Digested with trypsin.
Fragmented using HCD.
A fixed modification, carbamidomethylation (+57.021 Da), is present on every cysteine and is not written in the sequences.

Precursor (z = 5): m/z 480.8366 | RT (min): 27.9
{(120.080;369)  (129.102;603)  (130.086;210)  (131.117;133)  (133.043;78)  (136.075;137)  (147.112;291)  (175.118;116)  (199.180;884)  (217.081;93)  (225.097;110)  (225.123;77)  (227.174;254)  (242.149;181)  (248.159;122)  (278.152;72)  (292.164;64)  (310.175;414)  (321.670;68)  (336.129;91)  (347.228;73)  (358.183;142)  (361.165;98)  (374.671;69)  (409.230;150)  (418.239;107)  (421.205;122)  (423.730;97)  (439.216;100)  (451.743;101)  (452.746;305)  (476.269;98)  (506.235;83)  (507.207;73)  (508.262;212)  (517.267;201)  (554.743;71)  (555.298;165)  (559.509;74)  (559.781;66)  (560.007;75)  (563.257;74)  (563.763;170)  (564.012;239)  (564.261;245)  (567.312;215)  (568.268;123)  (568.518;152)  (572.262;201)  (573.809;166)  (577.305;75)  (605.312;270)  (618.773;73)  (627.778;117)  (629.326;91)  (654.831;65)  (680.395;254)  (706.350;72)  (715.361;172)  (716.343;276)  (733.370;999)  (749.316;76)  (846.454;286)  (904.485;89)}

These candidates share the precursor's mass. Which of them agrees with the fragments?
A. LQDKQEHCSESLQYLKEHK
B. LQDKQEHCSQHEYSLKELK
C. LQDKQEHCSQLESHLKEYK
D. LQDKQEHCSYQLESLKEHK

C

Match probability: 99%
Assigned peaks: {"129.102": "y1-H2O", "130.086": "y1-NH3", "133.043": "immonium C(cam)", "136.075": "immonium Y", "147.112": "y1", "225.123": "b2-NH3", "242.149": "b2", "292.164": "y2-H2O", "310.175": "y2", "409.230": "y6^2+", "421.205": "y3-H2O", "439.216": "y3", "452.746": "y7^2+", "508.262": "y8-H2O^2+", "517.267": "y8^2+", "554.743": "b9-H2O^2+", "567.312": "y4", "573.809": "y9^2+", "618.773": "b10-H2O^2+", "627.778": "b10^2+", "629.326": "y10-NH3^2+", "680.395": "y5", "904.485": "y7"}